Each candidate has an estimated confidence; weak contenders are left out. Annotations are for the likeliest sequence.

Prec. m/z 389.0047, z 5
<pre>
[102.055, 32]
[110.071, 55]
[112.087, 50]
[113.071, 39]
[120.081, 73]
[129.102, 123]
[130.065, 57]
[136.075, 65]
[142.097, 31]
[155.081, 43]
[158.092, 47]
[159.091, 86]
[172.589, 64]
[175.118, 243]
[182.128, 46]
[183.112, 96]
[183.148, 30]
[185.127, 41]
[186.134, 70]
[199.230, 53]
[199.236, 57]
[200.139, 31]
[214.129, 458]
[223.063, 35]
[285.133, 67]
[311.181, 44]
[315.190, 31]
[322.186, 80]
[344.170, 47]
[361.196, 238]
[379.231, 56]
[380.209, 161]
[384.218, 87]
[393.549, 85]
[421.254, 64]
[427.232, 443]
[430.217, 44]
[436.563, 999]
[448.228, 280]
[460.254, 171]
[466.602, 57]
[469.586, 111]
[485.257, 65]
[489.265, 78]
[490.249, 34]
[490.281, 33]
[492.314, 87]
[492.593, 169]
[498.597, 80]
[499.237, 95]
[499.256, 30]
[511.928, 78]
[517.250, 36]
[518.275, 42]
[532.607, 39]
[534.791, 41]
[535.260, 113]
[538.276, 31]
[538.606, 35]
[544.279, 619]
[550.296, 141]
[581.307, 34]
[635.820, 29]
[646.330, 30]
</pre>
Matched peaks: y1 +R 175.118, y2 +W 361.196, y3 +S 448.228, y4 +S 535.260, y12^3 511.928, y13^3 +P 544.279, b2 +RG 214.129, b3 +P 311.181, b10^3 393.549, b11^3 +E 436.563, b12^3 +V 469.586, b13^3 +S 498.597, y1-NH3 158.092, y2-NH3 344.170, y2-NH3^2 172.589, y3-H2O 430.217, y4-H2O 517.250, b10-NH3^2 581.307, a2 186.134, int. GP 155.081, imm. E 102.055, imm. R-NH3 112.087, imm. W 159.091
Match: RGPPLRSEREEVSSWR
Confidence: confident
Calculated monoisotopic mass: 1939.9977 Da | Error: -5.4 ppm | Intensity explained: 56% | From protein: Eukaryotic translation initiation factor 3 subunit A (EIF3A, Q14152) | Protein positions: 1296-1311 | Organism: Homo sapiens | Measured neutral mass: 1939.987 Da

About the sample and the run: The origin of the sample is Homo sapiens. Recorded for this sample: strain: HEK293; material: cells; method: SILAC labelling; fraction: 04. The proteins underwent trypsin digestion. Peptide fragmentation: HCD.